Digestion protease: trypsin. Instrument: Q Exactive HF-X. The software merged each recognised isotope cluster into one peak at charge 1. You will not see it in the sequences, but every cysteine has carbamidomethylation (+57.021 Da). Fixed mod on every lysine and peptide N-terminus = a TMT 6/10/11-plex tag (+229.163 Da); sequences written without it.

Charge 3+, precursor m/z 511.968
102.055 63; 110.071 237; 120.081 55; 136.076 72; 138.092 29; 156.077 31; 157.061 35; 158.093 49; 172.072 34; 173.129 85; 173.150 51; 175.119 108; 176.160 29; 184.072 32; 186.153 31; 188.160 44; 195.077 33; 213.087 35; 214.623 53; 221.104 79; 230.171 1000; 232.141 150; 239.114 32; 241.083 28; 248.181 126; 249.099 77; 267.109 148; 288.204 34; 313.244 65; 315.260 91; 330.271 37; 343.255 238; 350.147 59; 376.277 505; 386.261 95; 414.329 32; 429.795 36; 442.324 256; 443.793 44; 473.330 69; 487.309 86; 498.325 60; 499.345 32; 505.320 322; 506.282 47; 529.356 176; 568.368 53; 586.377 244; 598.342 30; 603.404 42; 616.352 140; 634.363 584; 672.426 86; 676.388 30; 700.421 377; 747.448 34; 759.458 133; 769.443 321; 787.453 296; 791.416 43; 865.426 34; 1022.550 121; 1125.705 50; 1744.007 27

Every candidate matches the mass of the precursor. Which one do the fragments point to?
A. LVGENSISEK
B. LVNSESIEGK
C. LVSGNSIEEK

Option C.

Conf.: 0.99
Assigned peaks: 376.277 = y1 | 505.320 = y2 | 634.363 = y3 | 747.448 = y4 | 343.255 = b1 | 442.324 = b2 | 529.356 = b3 | 586.377 = b4 | 700.421 = b5 | 787.453 = b6 | 487.309 = y2-H2O | 616.352 = y3-H2O | 568.368 = b4-H2O | 769.443 = b6-H2O | 315.260 = a1 | 414.329 = a2 | 672.426 = a5 | 759.458 = a6 | 172.072 = internal GN | 102.055 = Imm-E | 230.171 = cleaved tag